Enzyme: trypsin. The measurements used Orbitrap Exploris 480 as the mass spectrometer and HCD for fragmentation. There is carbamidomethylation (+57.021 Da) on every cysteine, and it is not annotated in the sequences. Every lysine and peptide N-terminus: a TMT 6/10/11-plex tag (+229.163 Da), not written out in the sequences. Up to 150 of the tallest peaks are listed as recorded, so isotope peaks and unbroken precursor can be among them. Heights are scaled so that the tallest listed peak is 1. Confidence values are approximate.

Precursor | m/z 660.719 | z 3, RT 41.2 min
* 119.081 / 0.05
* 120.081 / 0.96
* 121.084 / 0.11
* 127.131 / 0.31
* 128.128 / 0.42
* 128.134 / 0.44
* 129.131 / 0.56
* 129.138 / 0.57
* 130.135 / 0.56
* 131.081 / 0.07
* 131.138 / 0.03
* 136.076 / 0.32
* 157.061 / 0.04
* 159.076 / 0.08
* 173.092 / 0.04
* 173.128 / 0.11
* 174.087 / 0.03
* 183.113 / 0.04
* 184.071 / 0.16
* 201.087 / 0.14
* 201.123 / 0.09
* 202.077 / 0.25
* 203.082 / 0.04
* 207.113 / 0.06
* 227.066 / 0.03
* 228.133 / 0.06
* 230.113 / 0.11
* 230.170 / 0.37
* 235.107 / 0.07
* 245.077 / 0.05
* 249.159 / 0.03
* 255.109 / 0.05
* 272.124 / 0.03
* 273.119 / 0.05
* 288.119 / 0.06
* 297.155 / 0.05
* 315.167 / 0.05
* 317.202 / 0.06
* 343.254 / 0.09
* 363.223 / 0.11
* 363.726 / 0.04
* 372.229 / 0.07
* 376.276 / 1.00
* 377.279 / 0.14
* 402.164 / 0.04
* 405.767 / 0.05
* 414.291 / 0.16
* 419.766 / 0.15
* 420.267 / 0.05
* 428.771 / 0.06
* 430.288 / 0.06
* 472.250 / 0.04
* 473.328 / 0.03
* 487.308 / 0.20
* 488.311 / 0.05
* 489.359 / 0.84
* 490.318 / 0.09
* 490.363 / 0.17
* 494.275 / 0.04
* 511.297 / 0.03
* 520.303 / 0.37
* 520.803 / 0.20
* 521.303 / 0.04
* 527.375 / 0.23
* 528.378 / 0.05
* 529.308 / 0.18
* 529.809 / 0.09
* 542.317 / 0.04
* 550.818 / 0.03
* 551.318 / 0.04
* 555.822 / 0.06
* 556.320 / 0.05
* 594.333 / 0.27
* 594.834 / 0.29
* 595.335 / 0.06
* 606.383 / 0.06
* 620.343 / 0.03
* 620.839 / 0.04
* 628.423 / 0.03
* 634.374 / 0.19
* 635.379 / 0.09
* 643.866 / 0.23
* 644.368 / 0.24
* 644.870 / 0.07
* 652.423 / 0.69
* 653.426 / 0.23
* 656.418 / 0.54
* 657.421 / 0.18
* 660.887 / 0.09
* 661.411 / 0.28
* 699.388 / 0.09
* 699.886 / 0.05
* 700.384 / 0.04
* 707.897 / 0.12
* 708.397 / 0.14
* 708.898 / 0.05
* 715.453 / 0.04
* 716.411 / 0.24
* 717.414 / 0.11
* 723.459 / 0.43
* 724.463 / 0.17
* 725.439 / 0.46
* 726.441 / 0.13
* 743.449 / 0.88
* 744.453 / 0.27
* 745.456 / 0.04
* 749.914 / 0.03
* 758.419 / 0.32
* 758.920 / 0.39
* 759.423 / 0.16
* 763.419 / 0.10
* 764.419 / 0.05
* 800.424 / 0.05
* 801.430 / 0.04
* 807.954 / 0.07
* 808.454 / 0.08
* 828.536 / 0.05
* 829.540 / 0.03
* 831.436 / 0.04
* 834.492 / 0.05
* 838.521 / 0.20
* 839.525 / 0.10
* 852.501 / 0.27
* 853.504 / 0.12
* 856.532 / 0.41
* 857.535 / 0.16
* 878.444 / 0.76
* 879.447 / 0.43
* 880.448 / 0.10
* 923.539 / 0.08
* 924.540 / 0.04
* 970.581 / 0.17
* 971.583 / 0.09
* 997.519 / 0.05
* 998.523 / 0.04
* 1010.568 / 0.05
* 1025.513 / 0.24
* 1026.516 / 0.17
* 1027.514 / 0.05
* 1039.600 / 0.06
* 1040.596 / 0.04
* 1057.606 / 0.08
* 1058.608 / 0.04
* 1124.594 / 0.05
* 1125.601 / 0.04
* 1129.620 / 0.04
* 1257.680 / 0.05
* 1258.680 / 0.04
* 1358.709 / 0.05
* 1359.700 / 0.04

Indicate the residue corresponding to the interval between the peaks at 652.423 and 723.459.
The gap amounts to 71.036; the matching residue is alanine (A) at residue mass 71.037.

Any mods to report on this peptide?
None.

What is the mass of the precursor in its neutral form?
It comes to 1979.135 Da, via (m/z − 1.00728) × 3.

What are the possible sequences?
  IALESINSAEAYLK	firm, 99%

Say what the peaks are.
127.131: reporter
128.128: reporter
128.134: reporter
129.131: reporter
129.138: reporter
130.135: reporter
131.081: internal SA-CO
131.138: reporter
136.076: Imm-Y
159.076: internal SA
173.092: internal AE-CO
173.128: internal SI-CO
183.113: internal SI-H2O
201.087: internal AE
201.123: internal SI
207.113: internal AY-CO
228.133: internal IN
230.170: whole tag
235.107: internal AY
255.109: internal NSA-H2O
272.124: internal AEA
273.119: internal NSA
288.119: internal SAE
297.155: internal SIN-H2O
315.167: internal SIN
343.254: b1+
376.276: y1+
377.279: y1+ isotope
402.164: internal NSAE
414.291: b2+
489.359: y2+
490.363: y2+ isotope
527.375: b3+
528.378: b3+ isotope
628.423: a4+
652.423: y3+
653.426: y3+ isotope
656.418: b4+
657.421: b4+ isotope
715.453: a5+
723.459: y4+
724.463: y4+ isotope
725.439: b5-H2O+
726.441: b5-H2O+ isotope
743.449: b5+
744.453: b5+ isotope
745.456: b5+ 2nd isotope
828.536: a6+
829.540: a6+ isotope
834.492: y5-H2O+
838.521: b6-H2O+
839.525: b6-H2O+ isotope
852.501: y5+
853.504: y5+ isotope
856.532: b6+
857.535: b6+ isotope
923.539: y6+
924.540: y6+ isotope
970.581: b7+
971.583: b7+ isotope
1010.568: y7+
1039.600: b8-H2O+
1040.596: b8-H2O+ isotope
1057.606: b8+
1058.608: b8+ isotope
1257.680: b10+
1258.680: b10+ isotope